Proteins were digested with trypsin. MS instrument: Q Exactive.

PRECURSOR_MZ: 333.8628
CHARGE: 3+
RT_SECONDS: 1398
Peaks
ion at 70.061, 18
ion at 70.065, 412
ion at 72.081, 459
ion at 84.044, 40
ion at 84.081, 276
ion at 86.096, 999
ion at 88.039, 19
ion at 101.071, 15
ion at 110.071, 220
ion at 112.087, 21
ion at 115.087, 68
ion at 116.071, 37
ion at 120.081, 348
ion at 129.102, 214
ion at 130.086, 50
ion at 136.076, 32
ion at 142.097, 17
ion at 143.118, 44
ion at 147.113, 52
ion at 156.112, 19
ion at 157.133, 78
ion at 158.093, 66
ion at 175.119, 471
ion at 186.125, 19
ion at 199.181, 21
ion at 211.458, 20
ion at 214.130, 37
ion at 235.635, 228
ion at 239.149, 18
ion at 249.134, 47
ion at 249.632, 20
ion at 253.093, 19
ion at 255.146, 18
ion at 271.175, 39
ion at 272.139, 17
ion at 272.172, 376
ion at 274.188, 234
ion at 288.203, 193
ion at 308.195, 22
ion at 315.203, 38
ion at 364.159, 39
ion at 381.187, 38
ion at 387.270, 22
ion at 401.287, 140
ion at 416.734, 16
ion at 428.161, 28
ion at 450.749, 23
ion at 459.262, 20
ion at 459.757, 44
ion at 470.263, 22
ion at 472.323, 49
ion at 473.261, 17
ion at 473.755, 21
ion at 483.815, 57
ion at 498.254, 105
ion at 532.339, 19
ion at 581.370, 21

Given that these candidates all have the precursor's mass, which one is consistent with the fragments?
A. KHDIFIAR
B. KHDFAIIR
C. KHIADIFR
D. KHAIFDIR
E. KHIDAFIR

B (KHDFAIIR). b and y ions that find a matching peak: 2 for A, 5 for B, 1 for C, 2 for D and 2 for E.

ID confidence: confident
Interpreted peaks: 175.119 -> y(1); 288.203 -> y(2); 401.287 -> y(3); 472.323 -> y(4); 381.187 -> b(3); 158.093 -> y(1)-NH3; 271.175 -> y(2)-NH3; 249.134 -> b(2)-NH3; 364.159 -> b(3)-NH3; 253.093 -> HD internal; 84.081 -> K-NH3 immonium; 86.096 -> L/I immonium; 88.039 -> D immonium; 110.071 -> H immonium; 112.087 -> R-NH3 immonium; 120.081 -> F immonium